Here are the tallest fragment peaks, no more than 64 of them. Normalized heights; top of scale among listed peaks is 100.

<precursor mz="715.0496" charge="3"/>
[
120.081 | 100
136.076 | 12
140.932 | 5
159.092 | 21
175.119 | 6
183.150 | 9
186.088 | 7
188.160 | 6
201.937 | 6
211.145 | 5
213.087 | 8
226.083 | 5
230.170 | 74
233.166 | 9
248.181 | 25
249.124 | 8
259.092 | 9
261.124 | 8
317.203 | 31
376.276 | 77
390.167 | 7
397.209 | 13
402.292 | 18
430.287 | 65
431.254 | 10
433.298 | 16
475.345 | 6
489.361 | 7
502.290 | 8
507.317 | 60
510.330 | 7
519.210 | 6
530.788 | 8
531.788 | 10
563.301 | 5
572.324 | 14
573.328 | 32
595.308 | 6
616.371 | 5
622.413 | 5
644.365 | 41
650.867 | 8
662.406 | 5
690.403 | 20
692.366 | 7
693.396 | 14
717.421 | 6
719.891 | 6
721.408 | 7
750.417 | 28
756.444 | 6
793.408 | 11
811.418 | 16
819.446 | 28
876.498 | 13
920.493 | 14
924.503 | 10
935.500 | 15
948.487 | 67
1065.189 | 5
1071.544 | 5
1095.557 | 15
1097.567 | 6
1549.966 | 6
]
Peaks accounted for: y1 +K[TMT6plex] 376.276 | y2 +M 507.317 | y3 +W 693.396 | y4 +G 750.417 | y6 +GQ 935.500 | b1 +[TMT6plex]-S 317.203 | b2 +I 430.287 | b4 +PY 690.403 | b5 +E 819.446 | b6 +E 948.487 | b7 +F 1095.557 | a2 402.292 | a4 662.406 | a6 920.493 | internal IP-CO 183.150 | internal GQ 186.088 | internal IP 211.145 | internal EE 259.092 | internal PY 261.124 | internal PYE 390.167 | internal PYEE 519.210 | F immonium 120.081 | Y immonium 136.076 | W immonium 159.092 | whole tag 230.170
Likeliest peptide: [TMT6plex]-SIPYEEFLGQGWMK[TMT6plex] 99%
Modifications: a TMT 6/10/11-plex tag on the N-terminus and a TMT 6/10/11-plex tag on K14
Chemical formula: C95[13C]8H153N19[15N]2O26S
Theoretical neutral mass: 2142.1225 Da
Mass error: +2.1 ppm
Protein match: Ras-specific guanine nucleotide-releasing factor 2 (Rasgrf2, P70392)
Taxon: Mus musculus
Neutral mass: 2142.127 Da
Order not shown by the fragments: P3-Y4, G9-Q10

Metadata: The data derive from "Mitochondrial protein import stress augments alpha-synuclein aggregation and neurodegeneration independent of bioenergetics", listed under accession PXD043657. Sample organism: Mus musculus. Proteins were subjected to digestion with trypsin. Note that the instrument was Orbitrap Fusion Lumos.